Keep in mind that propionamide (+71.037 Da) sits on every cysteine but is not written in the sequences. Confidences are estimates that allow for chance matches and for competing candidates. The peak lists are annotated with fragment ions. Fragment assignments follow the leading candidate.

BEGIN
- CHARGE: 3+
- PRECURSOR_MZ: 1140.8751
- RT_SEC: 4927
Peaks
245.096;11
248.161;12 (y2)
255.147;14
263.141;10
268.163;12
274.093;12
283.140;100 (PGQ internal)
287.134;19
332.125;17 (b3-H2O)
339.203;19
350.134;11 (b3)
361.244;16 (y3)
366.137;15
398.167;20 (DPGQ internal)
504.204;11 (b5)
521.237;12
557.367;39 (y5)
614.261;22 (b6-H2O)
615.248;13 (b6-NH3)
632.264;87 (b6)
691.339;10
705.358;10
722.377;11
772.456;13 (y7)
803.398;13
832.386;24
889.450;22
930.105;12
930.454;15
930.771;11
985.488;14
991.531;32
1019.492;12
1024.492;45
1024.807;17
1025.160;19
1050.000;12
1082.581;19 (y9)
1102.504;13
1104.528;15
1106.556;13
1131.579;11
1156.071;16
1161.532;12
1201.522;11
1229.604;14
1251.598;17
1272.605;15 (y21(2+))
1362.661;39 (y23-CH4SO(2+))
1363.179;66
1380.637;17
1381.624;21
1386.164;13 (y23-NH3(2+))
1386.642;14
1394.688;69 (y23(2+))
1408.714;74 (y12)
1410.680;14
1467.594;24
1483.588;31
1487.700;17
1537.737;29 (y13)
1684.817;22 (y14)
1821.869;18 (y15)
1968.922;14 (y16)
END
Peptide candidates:
1) FSDPGQPM(+15.99)SFVLEFHFEPNDYFTNPVLTK isolated at M+1 - 90%
Elemental formula: C160H223N35O47S
Backbone bonds with an ion: 14 of 28
Precursor neutral mass: 3419.603 Da (M+1 peak)
Residues whose order the peaks leave open: F1-D3, P4-G5, P7-M8, S9-E13, P18-D20, Y21-F22, T23-N24, P25-V26, T28-K29

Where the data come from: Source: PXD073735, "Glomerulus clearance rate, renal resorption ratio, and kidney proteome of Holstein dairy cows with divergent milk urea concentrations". The sample was taken from Bos taurus. Recorded for this sample: strain: German Holstein; material: kidney cortex and medulla; medium: total mixed ration, 15% crude protein. Digest: trypsin. The data come from Q Exactive HF.